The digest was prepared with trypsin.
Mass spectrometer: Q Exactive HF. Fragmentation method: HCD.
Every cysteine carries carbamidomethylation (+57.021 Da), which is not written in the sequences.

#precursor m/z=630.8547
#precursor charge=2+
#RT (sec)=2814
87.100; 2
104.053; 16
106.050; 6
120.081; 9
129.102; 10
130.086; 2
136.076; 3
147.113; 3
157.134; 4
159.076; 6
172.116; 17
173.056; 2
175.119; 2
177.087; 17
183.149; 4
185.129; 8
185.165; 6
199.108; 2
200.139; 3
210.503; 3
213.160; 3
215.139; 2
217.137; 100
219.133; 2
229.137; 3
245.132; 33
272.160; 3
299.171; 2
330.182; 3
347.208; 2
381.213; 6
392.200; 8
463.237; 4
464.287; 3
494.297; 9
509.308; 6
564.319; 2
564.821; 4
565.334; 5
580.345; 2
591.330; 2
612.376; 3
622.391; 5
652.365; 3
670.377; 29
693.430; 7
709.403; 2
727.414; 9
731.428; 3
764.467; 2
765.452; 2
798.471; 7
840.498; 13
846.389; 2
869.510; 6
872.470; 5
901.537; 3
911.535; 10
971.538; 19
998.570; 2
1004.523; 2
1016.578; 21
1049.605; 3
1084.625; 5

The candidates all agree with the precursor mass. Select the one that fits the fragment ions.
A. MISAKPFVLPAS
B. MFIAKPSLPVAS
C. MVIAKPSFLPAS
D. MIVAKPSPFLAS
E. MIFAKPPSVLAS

MIFAKPPSVLAS (E). b and y ions matched to peaks: 7 for A, 10 for B, 6 for C, 8 for D and 14 for E.

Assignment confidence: near certain
Fragment annotation: imm(M) = 104.053 | y1 = 106.050 | imm(F) = 120.081 | internal LA-CO = 157.134 | y2-H2O = 159.076 | y2 = 177.087 | internal LA = 185.129 | internal VL-CO = 185.165 | internal AK = 200.139 | internal VL = 213.160 | a2 = 217.137 | b2 = 245.132 | y3-H2O = 272.160 | internal FAK = 347.208 | internal PPSV = 381.213 | b3 = 392.200 | b4 = 463.237 | internal PPSVL = 494.297 | y11++ = 565.334 | b5 = 591.330 | y7-H2O = 652.365 | y7 = 670.377 | y8 = 798.471 | y9 = 869.510 | b8 = 872.470 | b9 = 971.538 | y10-H2O = 998.570 | y10 = 1016.578 | b10 = 1084.625